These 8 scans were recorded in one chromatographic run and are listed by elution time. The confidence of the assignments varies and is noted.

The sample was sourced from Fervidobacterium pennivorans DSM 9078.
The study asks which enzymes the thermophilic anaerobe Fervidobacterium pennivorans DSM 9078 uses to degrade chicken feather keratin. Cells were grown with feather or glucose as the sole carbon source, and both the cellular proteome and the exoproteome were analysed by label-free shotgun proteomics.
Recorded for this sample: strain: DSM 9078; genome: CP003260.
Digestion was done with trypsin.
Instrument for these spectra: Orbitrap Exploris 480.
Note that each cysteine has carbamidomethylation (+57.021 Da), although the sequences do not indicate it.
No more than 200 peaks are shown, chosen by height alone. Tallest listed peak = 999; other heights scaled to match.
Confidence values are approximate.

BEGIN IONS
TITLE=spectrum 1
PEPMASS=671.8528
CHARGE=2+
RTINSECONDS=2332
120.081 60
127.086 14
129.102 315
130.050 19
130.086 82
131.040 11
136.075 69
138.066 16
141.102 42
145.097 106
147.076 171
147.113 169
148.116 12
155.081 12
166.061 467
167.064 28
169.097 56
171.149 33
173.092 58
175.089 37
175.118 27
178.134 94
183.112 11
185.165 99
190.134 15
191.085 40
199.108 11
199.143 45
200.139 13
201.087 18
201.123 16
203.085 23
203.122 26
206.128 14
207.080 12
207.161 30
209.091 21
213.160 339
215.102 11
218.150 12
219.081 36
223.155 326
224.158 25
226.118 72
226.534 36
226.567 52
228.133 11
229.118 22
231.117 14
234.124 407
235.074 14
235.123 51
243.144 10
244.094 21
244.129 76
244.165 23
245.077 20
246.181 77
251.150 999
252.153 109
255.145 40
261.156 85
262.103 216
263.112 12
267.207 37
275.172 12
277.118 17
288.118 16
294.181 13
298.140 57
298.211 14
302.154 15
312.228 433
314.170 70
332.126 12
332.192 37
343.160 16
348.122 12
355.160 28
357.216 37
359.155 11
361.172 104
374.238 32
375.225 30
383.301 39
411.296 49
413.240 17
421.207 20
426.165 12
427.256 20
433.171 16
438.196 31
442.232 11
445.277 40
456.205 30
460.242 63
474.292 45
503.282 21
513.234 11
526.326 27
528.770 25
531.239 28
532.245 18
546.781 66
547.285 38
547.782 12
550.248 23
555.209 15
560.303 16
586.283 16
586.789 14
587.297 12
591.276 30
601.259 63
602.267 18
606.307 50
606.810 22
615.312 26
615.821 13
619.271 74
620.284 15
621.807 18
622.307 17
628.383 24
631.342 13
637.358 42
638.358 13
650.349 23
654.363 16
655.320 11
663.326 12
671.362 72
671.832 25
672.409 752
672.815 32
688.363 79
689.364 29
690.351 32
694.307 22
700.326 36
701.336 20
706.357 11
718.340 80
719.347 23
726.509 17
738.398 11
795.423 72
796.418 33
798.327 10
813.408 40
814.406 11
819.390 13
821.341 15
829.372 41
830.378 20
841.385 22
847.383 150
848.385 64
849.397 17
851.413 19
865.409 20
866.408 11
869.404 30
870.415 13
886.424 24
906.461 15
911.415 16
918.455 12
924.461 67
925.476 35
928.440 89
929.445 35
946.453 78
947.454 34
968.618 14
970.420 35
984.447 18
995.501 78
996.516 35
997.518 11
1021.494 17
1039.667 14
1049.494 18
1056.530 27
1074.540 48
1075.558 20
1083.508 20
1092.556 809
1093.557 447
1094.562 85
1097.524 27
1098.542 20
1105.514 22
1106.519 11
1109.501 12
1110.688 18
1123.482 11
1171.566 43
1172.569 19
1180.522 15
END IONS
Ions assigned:
129.102 → y1-H2O
130.086 → y1-NH3
136.075 → Y immonium
147.113 → y1
148.116 → y1 isotope
223.155 → a2
224.158 → a2 isotope
246.181 → y2
251.150 → b2
252.153 → b2 isotope
288.118 → EGT internal
298.140 → PAE internal
355.160 → PAEG internal
357.216 → y3-H2O
359.155 → AEGT internal
375.225 → y3
421.207 → GTYV internal
456.205 → PAEGT internal
474.292 → y4
546.781 → y10²⁺
547.285 → y10²⁺ isotope
547.782 → y10²⁺ 2nd isotope
606.307 → y11-H2O²⁺
606.810 → y11-H2O²⁺ isotope
615.312 → y11²⁺
619.271 → PAEGTY internal
637.358 → y5
638.358 → y5 isotope
706.357 → b7
738.398 → y6
795.423 → y7
906.461 → y8-H2O
924.461 → y8
995.501 → y9
1074.540 → y10-H2O
1092.556 → y10
1093.557 → y10 isotope
1094.562 → y10 2nd isotope
1097.524 → b10
Interpretation: LHPAEGTYVEVK
Estimated confidence: almost certain, 99%

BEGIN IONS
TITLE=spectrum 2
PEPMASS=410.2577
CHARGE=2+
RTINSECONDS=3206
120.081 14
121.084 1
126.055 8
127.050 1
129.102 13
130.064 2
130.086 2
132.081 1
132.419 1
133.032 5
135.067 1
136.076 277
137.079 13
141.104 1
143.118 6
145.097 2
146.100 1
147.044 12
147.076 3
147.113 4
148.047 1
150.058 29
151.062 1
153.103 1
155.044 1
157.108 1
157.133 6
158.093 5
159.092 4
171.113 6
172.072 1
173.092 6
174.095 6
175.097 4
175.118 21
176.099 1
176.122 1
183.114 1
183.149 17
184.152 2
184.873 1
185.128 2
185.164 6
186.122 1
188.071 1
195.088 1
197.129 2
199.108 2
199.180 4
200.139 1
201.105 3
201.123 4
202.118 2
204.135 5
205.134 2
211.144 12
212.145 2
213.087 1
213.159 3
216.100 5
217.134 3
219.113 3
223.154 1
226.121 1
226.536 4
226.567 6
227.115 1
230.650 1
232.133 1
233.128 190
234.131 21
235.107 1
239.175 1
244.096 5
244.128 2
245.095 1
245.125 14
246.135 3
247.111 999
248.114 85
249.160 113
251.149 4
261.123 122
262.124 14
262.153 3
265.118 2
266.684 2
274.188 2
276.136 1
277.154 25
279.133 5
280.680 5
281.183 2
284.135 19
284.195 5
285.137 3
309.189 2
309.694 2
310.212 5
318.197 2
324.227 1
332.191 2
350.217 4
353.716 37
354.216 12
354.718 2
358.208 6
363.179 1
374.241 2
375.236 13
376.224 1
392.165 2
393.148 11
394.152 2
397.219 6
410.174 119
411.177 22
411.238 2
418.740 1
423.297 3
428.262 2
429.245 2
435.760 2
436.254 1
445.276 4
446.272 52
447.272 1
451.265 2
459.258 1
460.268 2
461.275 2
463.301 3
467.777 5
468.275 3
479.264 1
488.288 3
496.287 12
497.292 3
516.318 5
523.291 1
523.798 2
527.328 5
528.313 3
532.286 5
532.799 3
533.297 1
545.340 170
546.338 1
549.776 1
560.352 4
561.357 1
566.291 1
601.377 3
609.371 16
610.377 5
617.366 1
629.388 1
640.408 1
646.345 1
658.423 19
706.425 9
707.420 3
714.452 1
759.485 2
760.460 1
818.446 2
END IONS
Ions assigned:
147.076 → y2
183.149 → a2
184.152 → a2 isotope
211.144 → b2
212.145 → b2 isotope
284.135 → y3
285.137 → y3 isotope
324.227 → b3
353.716 → y7²⁺
354.216 → y7²⁺ isotope
354.718 → y7²⁺ 2nd isotope
397.219 → y4
423.297 → b4
496.287 → y5
497.292 → y5 isotope
609.371 → y6
610.377 → y6 isotope
706.425 → y7
Interpretation: IPLVLHGA
Estimated confidence: highly likely, 85%
Alternative assignments: other - less likely, 15%

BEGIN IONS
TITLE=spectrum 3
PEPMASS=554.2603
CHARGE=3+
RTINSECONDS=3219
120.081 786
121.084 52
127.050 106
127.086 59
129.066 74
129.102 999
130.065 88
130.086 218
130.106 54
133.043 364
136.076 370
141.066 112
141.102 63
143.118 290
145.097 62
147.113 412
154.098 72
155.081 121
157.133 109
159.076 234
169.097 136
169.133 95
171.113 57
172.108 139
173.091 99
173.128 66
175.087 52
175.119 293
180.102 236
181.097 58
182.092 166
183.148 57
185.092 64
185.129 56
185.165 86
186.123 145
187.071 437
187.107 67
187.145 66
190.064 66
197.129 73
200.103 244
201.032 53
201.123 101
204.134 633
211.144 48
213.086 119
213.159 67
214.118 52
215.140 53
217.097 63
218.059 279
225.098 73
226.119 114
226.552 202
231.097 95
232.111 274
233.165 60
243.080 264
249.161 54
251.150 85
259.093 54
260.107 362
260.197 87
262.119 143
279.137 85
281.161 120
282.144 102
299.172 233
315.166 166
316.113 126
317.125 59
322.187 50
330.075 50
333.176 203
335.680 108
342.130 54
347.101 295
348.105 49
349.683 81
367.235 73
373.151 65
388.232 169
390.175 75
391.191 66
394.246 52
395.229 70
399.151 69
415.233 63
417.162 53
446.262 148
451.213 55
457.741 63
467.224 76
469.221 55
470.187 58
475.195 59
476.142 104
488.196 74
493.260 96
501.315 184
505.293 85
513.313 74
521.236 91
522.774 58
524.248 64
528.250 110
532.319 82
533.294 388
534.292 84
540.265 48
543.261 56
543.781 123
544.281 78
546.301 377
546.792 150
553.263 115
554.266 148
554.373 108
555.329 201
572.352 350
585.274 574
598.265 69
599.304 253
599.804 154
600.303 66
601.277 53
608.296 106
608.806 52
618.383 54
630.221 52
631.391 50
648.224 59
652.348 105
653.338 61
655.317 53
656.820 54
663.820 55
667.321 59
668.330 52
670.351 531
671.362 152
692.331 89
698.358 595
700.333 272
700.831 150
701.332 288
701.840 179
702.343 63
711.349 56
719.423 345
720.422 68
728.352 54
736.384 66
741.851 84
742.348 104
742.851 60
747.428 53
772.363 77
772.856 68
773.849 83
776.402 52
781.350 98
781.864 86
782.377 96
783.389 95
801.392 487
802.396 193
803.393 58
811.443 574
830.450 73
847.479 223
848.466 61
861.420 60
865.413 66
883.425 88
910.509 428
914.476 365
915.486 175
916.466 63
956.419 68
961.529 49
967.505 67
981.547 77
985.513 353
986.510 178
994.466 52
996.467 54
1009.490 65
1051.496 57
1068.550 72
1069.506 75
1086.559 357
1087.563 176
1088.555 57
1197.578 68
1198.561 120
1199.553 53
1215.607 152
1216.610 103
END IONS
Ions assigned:
129.102 → y1-H2O
130.086 → y1-NH3
130.106 → y1-H2O isotope
133.043 → C(cam) immonium
147.113 → y1
186.123 → y2-H2O
187.107 → y2-NH3
204.134 → y2
232.111 → a2
260.107 → b2
315.166 → y3-H2O
316.113 → GEE internal
317.125 → b3
333.176 → y3
335.680 → y6²⁺
347.101 → CGE internal
348.105 → CGE internal isotope
417.162 → GEET internal
446.262 → y4
457.741 → y8²⁺
467.224 → HSIE internal
469.221 → LMHS internal
476.142 → CGEE internal
493.260 → y9²⁺
521.236 → y14³⁺
533.294 → y5
543.781 → y10²⁺
544.281 → y10²⁺ isotope
599.304 → y11-H2O²⁺
599.804 → y11-H2O²⁺ isotope
600.303 → y11-H2O²⁺ 2nd isotope
652.348 → y6-H2O
663.820 → y12-H2O²⁺
670.351 → y6
692.331 → y13-H2O²⁺
701.332 → y13²⁺
701.840 → y13²⁺ isotope
702.343 → y13²⁺ 2nd isotope
781.350 → y14²⁺
783.389 → y7-H2O
801.392 → y7
802.396 → y7 isotope
803.393 → y7 2nd isotope
914.476 → y8
915.486 → y8 isotope
967.505 → y9-H2O
985.513 → y9
986.510 → y9 isotope
1068.550 → y10-H2O
1086.559 → y10
1087.563 → y10 isotope
1215.607 → y11
1216.610 → y11 isotope
Interpretation: VCGEETALMHSIEGK
Estimated confidence: almost certain, 99%

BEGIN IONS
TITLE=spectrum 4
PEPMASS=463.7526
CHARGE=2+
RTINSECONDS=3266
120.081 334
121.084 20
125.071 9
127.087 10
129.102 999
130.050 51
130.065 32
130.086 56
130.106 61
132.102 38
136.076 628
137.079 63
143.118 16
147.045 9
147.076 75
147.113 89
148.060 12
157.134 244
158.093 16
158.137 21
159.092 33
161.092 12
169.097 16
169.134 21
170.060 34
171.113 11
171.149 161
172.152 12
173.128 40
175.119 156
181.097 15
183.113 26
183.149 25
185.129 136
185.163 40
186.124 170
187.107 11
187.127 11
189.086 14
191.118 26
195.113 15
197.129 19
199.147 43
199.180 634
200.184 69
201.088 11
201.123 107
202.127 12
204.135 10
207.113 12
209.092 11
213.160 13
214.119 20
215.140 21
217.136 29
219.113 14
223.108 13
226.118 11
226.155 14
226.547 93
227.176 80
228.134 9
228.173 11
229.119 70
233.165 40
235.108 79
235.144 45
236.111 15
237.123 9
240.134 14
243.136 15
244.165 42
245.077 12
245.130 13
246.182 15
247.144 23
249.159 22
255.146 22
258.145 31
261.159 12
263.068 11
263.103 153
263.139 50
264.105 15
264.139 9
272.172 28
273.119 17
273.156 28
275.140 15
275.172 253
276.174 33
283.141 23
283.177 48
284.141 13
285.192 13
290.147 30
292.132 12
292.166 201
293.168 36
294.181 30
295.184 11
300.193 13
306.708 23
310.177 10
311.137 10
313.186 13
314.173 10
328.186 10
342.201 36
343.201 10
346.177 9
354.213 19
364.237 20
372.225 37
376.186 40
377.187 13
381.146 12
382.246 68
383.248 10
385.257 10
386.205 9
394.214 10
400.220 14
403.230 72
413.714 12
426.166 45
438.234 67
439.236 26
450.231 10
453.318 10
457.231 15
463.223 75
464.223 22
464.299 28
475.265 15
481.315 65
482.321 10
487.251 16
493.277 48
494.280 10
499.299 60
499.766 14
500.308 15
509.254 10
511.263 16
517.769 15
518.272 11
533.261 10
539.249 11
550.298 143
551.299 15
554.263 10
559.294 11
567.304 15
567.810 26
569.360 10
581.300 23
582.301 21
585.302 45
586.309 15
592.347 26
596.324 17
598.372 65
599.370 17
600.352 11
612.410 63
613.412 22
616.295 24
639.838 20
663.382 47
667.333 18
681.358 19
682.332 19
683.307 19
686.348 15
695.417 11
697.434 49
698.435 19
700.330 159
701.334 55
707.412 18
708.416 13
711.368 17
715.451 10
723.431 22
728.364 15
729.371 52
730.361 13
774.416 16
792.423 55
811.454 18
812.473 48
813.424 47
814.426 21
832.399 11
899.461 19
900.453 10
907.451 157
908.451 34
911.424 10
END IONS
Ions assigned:
120.081 → F immonium
121.084 → F immonium isotope
130.050 → y1-NH3
136.076 → Y immonium
137.079 → Y immonium isotope
147.076 → y1
199.180 → a2
200.184 → a2 isotope
227.176 → b2
258.145 → y2-NH3
275.172 → y2
276.174 → y2 isotope
342.201 → b3
376.186 → IDF internal
377.187 → IDF internal isotope
426.166 → DFY internal
438.234 → y3
439.236 → FYK internal
539.249 → IDFY internal
554.263 → DFYK internal
585.302 → y4
586.309 → y4 isotope
683.307 → y5-NH3
700.330 → y5
701.334 → y5 isotope
Interpretation: LIDFYKQ
Estimated confidence: highly likely, 90%

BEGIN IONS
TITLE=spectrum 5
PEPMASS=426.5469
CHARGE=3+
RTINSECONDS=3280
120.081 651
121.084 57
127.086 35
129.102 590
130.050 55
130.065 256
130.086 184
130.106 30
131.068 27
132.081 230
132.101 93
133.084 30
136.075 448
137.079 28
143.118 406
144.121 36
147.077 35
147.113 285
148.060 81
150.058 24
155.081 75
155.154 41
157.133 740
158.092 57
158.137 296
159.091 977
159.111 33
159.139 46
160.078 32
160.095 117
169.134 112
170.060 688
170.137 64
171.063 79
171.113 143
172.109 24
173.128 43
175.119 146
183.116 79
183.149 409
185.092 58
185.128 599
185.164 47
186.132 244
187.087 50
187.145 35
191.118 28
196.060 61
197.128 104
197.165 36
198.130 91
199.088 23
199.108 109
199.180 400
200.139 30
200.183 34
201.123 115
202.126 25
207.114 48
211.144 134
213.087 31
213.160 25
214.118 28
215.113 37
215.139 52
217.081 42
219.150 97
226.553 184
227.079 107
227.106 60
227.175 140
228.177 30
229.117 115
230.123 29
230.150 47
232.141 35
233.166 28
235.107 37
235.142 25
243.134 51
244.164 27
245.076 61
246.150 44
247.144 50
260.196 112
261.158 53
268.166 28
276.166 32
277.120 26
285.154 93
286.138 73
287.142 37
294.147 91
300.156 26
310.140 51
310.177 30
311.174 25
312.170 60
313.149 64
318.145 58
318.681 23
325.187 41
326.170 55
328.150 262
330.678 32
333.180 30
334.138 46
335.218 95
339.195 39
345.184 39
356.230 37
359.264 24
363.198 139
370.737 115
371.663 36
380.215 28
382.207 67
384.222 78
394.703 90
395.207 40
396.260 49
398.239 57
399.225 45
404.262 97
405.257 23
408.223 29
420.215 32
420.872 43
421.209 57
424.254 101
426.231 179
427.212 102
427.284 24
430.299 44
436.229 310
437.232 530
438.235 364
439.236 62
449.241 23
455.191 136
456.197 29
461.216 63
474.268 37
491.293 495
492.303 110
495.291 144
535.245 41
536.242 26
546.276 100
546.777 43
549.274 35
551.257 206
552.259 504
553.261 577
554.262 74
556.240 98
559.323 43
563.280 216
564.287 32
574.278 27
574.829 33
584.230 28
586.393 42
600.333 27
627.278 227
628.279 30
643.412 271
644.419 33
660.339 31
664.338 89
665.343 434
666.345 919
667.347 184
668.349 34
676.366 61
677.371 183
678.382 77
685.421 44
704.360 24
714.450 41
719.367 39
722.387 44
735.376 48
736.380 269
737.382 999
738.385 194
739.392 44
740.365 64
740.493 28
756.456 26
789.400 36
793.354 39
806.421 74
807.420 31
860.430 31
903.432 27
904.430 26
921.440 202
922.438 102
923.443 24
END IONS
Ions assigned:
129.102 → y1-H2O
130.086 → y1-NH3
147.113 → y1
159.091 → W immonium
246.150 → y4²⁺
330.678 → y5-NH3²⁺
394.703 → y6-H2O²⁺
395.207 → y6-H2O²⁺ isotope
404.262 → y3
420.872 → parent-NH3³⁺
421.209 → parent-NH3³⁺ isotope
474.268 → y4-NH3
491.293 → y4
546.276 → y9²⁺
546.777 → y9²⁺ isotope
660.339 → y5-NH3
677.371 → y5
806.421 → y6
807.420 → y6 isotope
903.432 → y7-H2O
904.430 → y7-H2O isotope
921.440 → y7
922.438 → y7 isotope
923.443 → y7 2nd isotope
Interpretation: WGIDEWSTRK
Estimated confidence: highly likely, 90%

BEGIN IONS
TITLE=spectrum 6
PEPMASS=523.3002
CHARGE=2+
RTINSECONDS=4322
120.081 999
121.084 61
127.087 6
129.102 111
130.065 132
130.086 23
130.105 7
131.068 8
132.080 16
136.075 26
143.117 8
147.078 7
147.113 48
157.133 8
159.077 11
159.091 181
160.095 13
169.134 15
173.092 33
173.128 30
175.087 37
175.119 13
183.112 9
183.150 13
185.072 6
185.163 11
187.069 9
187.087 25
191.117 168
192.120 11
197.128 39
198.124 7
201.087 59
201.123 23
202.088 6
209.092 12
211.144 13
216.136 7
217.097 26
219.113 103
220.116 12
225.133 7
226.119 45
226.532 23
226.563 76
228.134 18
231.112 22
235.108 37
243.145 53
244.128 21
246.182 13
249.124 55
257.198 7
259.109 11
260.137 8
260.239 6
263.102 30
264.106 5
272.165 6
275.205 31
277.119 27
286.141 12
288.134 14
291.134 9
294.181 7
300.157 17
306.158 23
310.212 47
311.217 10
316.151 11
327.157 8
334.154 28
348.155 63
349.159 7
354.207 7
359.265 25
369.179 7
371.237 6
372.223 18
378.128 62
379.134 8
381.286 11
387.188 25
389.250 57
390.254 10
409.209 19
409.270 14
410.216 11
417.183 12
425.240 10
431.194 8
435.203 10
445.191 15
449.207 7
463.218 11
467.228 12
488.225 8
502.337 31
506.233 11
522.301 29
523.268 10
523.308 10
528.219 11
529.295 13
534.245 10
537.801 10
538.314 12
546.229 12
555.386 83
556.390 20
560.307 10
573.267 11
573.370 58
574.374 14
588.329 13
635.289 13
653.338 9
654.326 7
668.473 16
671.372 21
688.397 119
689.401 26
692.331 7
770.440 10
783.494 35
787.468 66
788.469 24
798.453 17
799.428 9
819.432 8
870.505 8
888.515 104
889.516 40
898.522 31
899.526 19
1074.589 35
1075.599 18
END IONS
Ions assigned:
120.081 → F immonium
121.084 → F immonium isotope
129.102 → y1-H2O
130.086 → y1-NH3
130.105 → y1-H2O isotope
147.113 → y1
235.108 → a2
246.182 → y2
263.102 → b2
264.106 → b2 isotope
310.212 → IPV internal
311.217 → IPV internal isotope
359.265 → y3
378.128 → b3
379.134 → b3 isotope
425.240 → DIPV internal
555.386 → y5
556.390 → y5 isotope
668.473 → y6
783.494 → y7
898.522 → y8
899.526 → y8 isotope
Interpretation: FDDIPVLVK
Estimated confidence: highly likely, 90%

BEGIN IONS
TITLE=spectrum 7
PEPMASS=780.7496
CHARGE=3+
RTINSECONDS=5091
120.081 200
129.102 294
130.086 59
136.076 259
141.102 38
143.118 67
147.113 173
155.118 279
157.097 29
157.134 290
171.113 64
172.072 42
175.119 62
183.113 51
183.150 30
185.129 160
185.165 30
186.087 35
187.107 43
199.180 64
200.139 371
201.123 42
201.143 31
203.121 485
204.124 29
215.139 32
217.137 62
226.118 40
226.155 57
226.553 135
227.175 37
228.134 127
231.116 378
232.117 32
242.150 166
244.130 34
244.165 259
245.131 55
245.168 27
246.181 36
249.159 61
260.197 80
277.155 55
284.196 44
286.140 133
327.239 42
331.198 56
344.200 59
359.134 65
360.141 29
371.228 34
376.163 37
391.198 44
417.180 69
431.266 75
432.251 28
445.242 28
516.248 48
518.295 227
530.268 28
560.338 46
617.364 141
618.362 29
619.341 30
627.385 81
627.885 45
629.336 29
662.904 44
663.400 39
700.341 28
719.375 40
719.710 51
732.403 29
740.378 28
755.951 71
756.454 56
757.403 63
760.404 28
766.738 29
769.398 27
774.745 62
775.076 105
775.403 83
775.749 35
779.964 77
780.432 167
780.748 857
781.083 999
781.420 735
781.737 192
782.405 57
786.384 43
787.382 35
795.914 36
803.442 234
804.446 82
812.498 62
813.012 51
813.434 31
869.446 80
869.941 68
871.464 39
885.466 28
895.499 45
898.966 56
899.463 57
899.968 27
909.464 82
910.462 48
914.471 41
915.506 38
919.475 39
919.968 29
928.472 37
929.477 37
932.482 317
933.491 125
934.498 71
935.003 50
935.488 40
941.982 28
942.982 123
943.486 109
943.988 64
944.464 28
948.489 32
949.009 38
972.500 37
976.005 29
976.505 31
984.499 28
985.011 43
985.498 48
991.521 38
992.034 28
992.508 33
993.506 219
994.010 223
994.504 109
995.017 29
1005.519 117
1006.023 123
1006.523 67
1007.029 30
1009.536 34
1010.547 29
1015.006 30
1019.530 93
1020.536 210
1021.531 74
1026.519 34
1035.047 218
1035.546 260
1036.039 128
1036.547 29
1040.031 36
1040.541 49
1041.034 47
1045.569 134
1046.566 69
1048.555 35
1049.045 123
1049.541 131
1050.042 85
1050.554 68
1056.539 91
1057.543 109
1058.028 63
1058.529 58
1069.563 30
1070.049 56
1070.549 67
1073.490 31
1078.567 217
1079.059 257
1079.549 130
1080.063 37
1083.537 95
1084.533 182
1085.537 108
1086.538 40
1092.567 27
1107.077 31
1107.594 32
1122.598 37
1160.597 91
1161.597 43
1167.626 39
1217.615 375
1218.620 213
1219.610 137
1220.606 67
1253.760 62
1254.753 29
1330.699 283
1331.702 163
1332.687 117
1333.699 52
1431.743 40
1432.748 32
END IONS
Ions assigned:
120.081 → F immonium
129.102 → y1-H2O
130.086 → y1-NH3
147.113 → y1
157.097 → y3-H2O²⁺
157.134 → a2
185.129 → b2
226.155 → y2-H2O
242.150 → b3
244.165 → y2
245.168 → y2 isotope
284.196 → LGL internal
331.198 → y3
445.242 → y4
719.375 → y20³⁺
719.710 → y20³⁺ isotope
732.403 → b7-H2O
774.745 → parent-H2O³⁺
775.076 → parent-NH3³⁺
780.748 → parent³⁺
781.083 → parent³⁺ isotope
781.420 → parent³⁺ 2nd isotope
795.914 → y15²⁺
869.446 → y16²⁺
869.941 → y16²⁺ isotope
898.966 → b17²⁺
899.463 → b17²⁺ isotope
899.968 → b17²⁺ 2nd isotope
942.982 → y17²⁺
943.486 → y17²⁺ isotope
943.988 → y17²⁺ 2nd isotope
984.499 → y18-H2O²⁺
993.506 → y18²⁺
994.010 → y18²⁺ isotope
994.504 → y18²⁺ 2nd isotope
1005.519 → b19²⁺
1006.023 → b19²⁺ isotope
1006.523 → b19²⁺ 2nd isotope
1007.029 → b19²⁺ 3rd isotope
1040.031 → b20-H2O²⁺
1040.541 → b20-H2O²⁺ isotope
1041.034 → b20-H2O²⁺ 2nd isotope
1049.045 → b20²⁺
1049.541 → b20²⁺ isotope
1050.042 → b20²⁺ 2nd isotope
1069.563 → y20-H2O²⁺
1070.049 → y20-NH3²⁺
1070.549 → y20-NH3²⁺ isotope
1078.567 → y20²⁺
1079.059 → y20²⁺ isotope
Interpretation: ALGLTFFSERPGNVLTAVNSPK with a sodium ion in place of a proton (+21.982 Da) (unlocalised)
Estimated confidence: about even, 40%
Alternative assignments: other - about even, 60%

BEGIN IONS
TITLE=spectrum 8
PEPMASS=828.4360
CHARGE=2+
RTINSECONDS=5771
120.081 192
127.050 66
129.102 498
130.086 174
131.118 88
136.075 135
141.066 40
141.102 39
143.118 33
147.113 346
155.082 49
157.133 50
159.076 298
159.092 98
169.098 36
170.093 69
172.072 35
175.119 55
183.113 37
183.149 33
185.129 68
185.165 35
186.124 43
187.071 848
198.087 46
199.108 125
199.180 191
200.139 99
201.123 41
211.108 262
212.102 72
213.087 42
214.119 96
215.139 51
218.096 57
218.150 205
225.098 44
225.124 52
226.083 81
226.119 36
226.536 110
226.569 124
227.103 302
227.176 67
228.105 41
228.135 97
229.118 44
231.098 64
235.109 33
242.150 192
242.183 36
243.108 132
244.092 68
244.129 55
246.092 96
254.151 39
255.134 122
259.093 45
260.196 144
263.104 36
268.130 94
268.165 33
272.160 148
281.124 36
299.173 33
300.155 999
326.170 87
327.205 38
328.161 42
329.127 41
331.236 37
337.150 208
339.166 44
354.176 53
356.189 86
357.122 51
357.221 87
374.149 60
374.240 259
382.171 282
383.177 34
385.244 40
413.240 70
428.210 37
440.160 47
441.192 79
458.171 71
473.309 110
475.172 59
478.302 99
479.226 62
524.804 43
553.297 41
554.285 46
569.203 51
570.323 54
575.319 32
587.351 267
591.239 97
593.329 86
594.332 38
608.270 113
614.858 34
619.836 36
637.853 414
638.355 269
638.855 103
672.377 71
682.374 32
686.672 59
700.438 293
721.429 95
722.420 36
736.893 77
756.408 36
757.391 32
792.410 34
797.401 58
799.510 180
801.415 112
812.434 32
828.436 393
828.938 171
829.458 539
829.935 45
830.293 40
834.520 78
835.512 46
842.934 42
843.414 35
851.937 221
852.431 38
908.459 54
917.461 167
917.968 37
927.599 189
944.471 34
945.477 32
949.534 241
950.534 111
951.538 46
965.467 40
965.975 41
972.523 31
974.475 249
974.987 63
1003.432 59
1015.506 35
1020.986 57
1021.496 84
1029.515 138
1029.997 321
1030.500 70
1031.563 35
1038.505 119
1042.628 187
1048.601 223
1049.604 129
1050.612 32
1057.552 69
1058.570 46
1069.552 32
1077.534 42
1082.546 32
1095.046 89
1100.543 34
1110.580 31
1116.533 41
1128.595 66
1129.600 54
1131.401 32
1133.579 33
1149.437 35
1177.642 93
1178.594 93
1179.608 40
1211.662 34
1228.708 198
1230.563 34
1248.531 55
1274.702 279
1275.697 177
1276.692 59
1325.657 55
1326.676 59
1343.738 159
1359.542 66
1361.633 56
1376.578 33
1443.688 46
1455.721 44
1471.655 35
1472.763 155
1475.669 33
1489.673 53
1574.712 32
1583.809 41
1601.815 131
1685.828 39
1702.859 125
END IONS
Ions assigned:
120.081 → F immonium
129.102 → y1-H2O
130.086 → y1-NH3
147.113 → y1
183.113 → a2
200.139 → y2-H2O
201.123 → y2-NH3
211.108 → b2
218.150 → y2
268.130 → b3
326.170 → PEV internal
331.236 → y3
354.176 → a4
382.171 → b4
383.177 → b4 isotope
478.302 → y4
479.226 → b5
524.804 → y9²⁺
554.285 → PEVDL internal
575.319 → y5-H2O
591.239 → b6-NH3
593.329 → y5
594.332 → y5 isotope
608.270 → b6
637.853 → y11²⁺
638.355 → y11²⁺ isotope
638.855 → y11²⁺ 2nd isotope
682.374 → PEVDLK internal
721.429 → y6
828.436 → parent²⁺
828.938 → parent²⁺ isotope
949.534 → y8
950.534 → y8 isotope
951.538 → y8 2nd isotope
1048.601 → y9
1049.604 → y9 isotope
1050.612 → y9 2nd isotope
1177.642 → y10
1274.702 → y11
1275.697 → y11 isotope
1276.692 → y11 2nd isotope
Interpretation: LN(-17.03)GNPEVDLKDFLAK
Estimated confidence: about even, 45%
Alternative assignments: LNGN(-17.03)PEVDLKDFLAK - less likely, 25%; other - less likely, 30%